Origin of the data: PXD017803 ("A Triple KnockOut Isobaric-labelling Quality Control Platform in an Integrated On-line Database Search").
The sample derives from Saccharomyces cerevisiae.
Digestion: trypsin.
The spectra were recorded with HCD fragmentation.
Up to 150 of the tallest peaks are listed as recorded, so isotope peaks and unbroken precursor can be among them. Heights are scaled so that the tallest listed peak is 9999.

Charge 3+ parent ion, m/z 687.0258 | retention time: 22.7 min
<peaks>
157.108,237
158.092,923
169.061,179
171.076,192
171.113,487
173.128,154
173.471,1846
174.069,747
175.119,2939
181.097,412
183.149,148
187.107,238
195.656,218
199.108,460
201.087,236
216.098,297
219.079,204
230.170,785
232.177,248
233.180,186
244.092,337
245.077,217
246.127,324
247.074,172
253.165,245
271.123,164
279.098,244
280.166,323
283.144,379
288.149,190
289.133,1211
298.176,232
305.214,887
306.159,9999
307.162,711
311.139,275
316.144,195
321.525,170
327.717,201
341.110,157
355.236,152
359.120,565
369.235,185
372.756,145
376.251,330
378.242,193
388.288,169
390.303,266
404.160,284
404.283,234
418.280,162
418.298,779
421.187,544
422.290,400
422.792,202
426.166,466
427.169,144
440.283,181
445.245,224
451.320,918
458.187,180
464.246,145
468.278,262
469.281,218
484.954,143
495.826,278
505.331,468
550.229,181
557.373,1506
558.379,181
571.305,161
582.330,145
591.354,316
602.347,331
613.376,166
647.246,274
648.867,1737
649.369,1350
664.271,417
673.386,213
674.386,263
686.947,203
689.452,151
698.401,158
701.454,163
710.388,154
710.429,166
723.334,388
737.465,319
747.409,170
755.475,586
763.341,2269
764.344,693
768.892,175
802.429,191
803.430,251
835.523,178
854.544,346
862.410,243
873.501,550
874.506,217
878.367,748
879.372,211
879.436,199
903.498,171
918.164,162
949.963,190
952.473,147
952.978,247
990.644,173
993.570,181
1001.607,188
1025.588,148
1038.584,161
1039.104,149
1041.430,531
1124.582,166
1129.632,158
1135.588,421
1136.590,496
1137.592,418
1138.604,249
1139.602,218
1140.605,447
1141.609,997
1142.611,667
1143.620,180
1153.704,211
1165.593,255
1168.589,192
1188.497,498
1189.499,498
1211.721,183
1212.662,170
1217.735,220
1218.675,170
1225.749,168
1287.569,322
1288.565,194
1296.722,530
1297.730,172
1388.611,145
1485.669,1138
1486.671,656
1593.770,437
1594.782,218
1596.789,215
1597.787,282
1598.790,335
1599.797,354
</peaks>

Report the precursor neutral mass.
With 1.00728 as the proton mass, (m/z − 1.00728) × 3 = 2058.056 Da.

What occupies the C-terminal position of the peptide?
Arginine, written R.

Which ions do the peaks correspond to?
ion	m/z
y1	175.119
y2	306.159
y3	421.187
y4	550.229
y5	664.271
y6	763.341
y7	878.367
y8	1041.430
y9	1188.497
y10	1287.569
y11	1388.611
y12	1485.669
b1	418.298
b7^2	591.354
b8	1296.722
b8^2	648.867
b9^2	698.401
y1-H2O	157.108
y1-NH3	158.092
y2-H2O	288.149
y2-NH3	289.133
y3-NH3	404.160
y5-NH3	647.246
b2-NH3	557.373
b3-NH3^2	327.717
b4-NH3	755.475
b4-NH3^2	378.242
b5-NH3	854.544
b6-NH3	1001.607
a1	390.303
int. PT-CO	171.113
int. PT-H2O	181.097
int. PT	199.108
int. NE-CO	216.098
int. DM-CO	219.079
int. NE	244.092
int. ED	245.077
int. DM	247.074
int. YD	279.098
int. PTV-H2O	280.166
int. FY-CO	283.144
int. PTV	298.176
int. FY	311.139
int. NED-H2O	341.110
int. NED	359.120
int. FYD	426.166
int. PTVF	445.245
int. DVNE	458.187
int. PTVFYD	723.334
cleaved tag	305.214
y2 13C	307.162
int. FYD 13C	427.169
b2-NH3 13C	558.379
b8^2 13C	649.369
y6 13C	764.344
y7 13C	879.372
y9 13C	1189.499
y10 13C	1288.565
b8 13C	1297.730
y12 13C	1486.671

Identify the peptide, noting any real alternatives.
(itraq8)-IRPTVFYDVNEDMR 0.99